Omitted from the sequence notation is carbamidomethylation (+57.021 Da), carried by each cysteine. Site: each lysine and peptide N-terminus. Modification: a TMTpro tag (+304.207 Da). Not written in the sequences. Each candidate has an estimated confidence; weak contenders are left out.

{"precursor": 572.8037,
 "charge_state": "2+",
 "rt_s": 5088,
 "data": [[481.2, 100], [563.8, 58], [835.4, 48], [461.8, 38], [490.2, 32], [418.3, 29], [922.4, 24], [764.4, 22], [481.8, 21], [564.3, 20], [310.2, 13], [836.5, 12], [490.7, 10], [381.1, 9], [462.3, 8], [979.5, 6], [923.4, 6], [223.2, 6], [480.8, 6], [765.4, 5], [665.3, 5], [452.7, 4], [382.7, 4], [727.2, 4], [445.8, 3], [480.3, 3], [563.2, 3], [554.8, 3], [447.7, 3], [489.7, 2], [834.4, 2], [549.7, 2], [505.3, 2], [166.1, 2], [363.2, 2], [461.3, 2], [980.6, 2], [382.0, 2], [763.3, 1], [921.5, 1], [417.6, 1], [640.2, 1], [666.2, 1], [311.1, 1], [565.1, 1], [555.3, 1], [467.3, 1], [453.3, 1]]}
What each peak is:
166.1 → y1
223.2 → y2
310.2 → y3
480.3 → y5
727.2 → y7
418.3 → b1
505.3 → b2
665.3 → b3
835.4 → b5
922.4 → b6
979.5 → b7
462.3 → y5-H2O
563.8 → precursor-H2O^2
666.2 → b3 iso1
836.5 → b5 iso1
923.4 → b6 iso1
980.6 → b7 iso1
Interpretation: LSCAVSGF [uncertain]
Precursor neutral mass: 1143.593 Da

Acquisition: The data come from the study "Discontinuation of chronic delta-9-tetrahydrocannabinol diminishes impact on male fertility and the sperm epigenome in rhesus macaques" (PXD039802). Source organism: Macaca mulatta. For digestion, trypsin was used. The experiment used Orbitrap Fusion as its mass spectrometer. Low-resolution MS/MS; allow 0.5 m/z on fragment masses.